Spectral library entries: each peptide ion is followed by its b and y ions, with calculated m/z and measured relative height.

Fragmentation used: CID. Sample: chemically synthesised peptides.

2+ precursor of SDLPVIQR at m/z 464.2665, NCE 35
175.119	4	y1
203.066	5	b2
258.169	1	y4++
303.178	6	y2
306.695	18	y5++
316.150	33	b3
363.237	33	y6++
413.203	2	b4
416.262	7	y3
420.751	1	y7++
512.271	4	b5
515.330	5	y4
612.383	100	y5
625.356	4	b6
725.467	9	y6
753.414	3	b7
840.494	1	y7

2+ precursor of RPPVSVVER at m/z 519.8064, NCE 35
175.119	21	y1
254.161	5	b2
269.161	4	b5++
304.162	1	y2
318.695	1	b6++
344.703	1	y6++
351.214	1	b3
368.229	3	b7++
393.229	7	y7++
403.230	2	y3
432.751	4	b8++
441.756	42	y8++
450.282	3	b4
502.298	7	y4
537.314	2	b5
589.330	6	y5
636.383	13	b6
688.399	3	y6
735.451	25	b7
785.452	21	y7
864.494	61	b8
882.504	100	y8

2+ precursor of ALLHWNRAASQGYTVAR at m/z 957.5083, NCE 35
298.213	2	b3
345.224	8	y3
435.271	32	b4
441.227	2	y8++
446.272	15	y4
481.770	5	b8++
512.265	2	y10++
517.288	2	b9++
590.315	4	y11++
609.336	12	y5
621.351	35	b5
624.833	7	b11++
647.337	7	y12++
653.344	46	b12++
666.357	39	y6
734.876	24	b13++
735.394	44	b6
740.376	27	y13++
785.400	43	b14++
794.416	21	y7
808.906	32	y14++
834.934	11	b15++
865.448	29	y15++
870.452	27	b16++
881.448	40	y8
891.495	41	b7
952.485	21	y9
962.532	9	b8
1023.522	100	y10
1033.569	38	b9
1120.601	19	b10
1179.623	4	y11
1248.660	26	b11
1293.666	3	y12
1305.681	17	b12
1468.744	16	b13
1479.745	2	y13
1569.792	6	b14
1616.804	1	y14
1668.860	8	b15
1739.898	39	b16

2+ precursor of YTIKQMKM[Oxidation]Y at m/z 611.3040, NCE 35
182.081	2	y1
265.118	35	b2
317.682	1	b5++
329.117	38	y2
378.202	2	b3
383.202	1	b6++
422.706	6	y6++
447.249	15	b7++
457.212	17	y3
479.248	45	y7++
506.297	8	b4
520.767	52	b8++
529.772	45	y8++
588.252	24	y4
634.356	17	b5
716.311	19	y5
765.396	31	b6
844.406	38	y6
893.491	100	b7
957.490	23	y7
1040.527	1	b8
1058.537	3	y8

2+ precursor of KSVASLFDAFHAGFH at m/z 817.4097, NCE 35
303.145	9	y2
315.203	3	b3
360.167	17	y3
367.216	3	b7++
386.240	10	b4
431.204	30	y4
451.201	3	y8++
460.248	3	b9++
473.272	9	b5
568.263	49	y5
581.277	9	y10++
586.356	29	b6
602.311	13	b11++
624.793	12	y11++
637.830	14	b12++
660.312	11	y12++
666.341	27	b13++
709.846	21	y13++
715.331	33	y6
733.424	31	b7
739.875	40	b14++
753.362	53	y14++
786.368	95	y7
848.451	56	b8
901.395	55	y8
919.488	13	b9
1048.464	100	y9
1066.557	32	b10
1161.548	34	y10
1203.616	39	b11
1248.580	46	y11
1274.653	32	b12
1319.617	25	y12
1331.674	15	b13
1418.685	6	y13
1478.743	65	b14
1505.717	8	y14

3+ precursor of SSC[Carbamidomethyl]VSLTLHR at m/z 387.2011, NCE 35
175.071	47	b2
175.119	47	y1
213.135	8	y3++
312.178	23	y2
320.200	10	y5++
335.102	6	b3
363.716	53	y6++
413.251	100	y7++
425.262	23	y3
434.170	5	b4
493.242	5	b9++
493.266	5	y8++
521.202	2	b5
526.310	22	y4
536.782	36	y9++
634.286	2	b6
639.394	4	y5
726.426	12	y6
735.334	1	b7
825.494	1	y7
848.418	1	b8

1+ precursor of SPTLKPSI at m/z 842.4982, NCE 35
286.140	11	b3
316.187	7	y3
399.224	72	b4
444.282	15	y4
527.319	100	b5
557.366	12	y5
624.372	6	b6
658.413	11	y6
711.404	47	b7
755.466	2	y7